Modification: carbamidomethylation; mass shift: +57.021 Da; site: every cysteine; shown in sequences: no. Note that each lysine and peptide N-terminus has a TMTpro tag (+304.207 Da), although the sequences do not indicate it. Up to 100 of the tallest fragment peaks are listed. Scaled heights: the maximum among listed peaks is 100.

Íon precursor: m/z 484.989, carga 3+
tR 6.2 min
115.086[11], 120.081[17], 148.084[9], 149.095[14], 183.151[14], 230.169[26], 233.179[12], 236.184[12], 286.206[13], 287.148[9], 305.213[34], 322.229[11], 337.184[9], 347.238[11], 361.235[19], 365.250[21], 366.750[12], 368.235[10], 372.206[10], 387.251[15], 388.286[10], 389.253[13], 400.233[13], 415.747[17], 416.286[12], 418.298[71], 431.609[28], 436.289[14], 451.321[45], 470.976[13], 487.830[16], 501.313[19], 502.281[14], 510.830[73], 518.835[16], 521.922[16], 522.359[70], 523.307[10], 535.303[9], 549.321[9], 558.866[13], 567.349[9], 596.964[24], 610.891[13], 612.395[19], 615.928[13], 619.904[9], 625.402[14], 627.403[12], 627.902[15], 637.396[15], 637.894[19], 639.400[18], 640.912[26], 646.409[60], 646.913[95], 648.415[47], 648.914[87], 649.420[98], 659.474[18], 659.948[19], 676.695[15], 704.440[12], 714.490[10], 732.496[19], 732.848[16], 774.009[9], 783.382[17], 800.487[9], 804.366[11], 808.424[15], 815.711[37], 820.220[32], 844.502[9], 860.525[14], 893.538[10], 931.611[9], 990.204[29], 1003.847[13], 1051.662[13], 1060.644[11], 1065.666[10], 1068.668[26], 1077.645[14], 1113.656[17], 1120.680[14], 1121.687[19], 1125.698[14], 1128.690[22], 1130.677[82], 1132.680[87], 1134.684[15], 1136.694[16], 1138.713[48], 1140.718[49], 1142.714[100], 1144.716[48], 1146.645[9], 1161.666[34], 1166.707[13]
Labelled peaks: 451.321 -> y1+ +K; 522.359 -> y2+ +A; 732.496 -> y4+ +PL; 366.750 -> y4++; 418.298 -> b1+ +L; 361.235 -> b3++ +FR; 931.611 -> b5+ +PL; 714.490 -> y4-H2O+; 436.289 -> y5-NH3++; 704.440 -> b3-NH3+; 120.081 -> imm. F; 305.213 -> tag ion
Call: LFRPLAK
Match confidence: 0.90
Next best: none
Modified residues: only the fixed ones; Molecular formula: C57[13C]14H119N13[15N]4O14; Share of listed intensity explained: 14%; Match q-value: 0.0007; Source protein: Ceramide synthase 1 (CERS1, P27544); Position in protein: 81-87; Taxon: Homo sapiens; Precursor neutral mass: 1451.945 Da; Residues whose order the peaks leave open: F2-R3, P4-L5

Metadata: The sample material stems from Homo sapiens. Conditions of this sample: run type: fraction series; material: spinal cord tissue; extract: high-pH reversed-phase peptide fraction; fraction: 58. Proteolytic enzyme: trypsin. Spectra were acquired by HCD fragmentation; the instrument was Orbitrap Astral.